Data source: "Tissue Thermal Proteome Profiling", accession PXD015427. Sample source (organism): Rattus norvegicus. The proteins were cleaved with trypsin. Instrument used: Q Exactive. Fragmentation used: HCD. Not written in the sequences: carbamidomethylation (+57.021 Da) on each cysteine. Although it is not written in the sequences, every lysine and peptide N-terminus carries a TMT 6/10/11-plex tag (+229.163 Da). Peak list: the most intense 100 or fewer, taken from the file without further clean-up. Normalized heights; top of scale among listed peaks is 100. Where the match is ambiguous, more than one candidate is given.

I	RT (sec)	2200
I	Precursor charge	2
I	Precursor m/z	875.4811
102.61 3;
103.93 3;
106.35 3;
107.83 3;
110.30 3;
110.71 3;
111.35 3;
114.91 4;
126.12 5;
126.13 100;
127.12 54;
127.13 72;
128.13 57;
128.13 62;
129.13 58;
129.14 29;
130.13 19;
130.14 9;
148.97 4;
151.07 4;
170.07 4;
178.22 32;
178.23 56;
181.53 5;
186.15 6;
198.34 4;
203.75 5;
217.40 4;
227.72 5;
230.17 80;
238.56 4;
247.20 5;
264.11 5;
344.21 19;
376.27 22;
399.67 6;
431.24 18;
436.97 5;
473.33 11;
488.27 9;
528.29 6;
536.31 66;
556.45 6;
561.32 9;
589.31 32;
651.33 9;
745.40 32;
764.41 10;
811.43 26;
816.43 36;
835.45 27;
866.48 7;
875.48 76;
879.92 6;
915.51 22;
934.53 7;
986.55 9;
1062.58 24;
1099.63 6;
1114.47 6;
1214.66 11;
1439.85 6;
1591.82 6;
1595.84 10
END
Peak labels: 376.27: y1, 536.31: y2, 651.33: y3, 764.41: y4, 835.45: y5, 934.53: y6, 1062.58: y8, 344.21: b1, 431.24: b2, 488.27: b3, 589.31: b4, 745.40: b6, 816.43: b7, 915.51: b8, 986.55: b9, 1099.63: b10, 1214.66: b11, 561.32: a4, 866.48: precursor-H2O++, 875.48: precursor++, 230.17: tag ion, 126.12: reporter, 126.13: reporter, 127.12: reporter, 127.13: reporter, 128.13: reporter, 128.13: reporter, 129.13: reporter, 129.14: reporter, 130.13: reporter, 130.14: reporter
Potential peptides:
- NSGTVGAVALDCK (prob. 99%)
Chemical formula: C68[13C]8H130N18[15N]2O24S | Calculated monoisotopic mass: 1748.9497 Da | Intensity explained: 79% | Bond coverage: 12 of 12 | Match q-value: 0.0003 | Taxon: Rattus norvegicus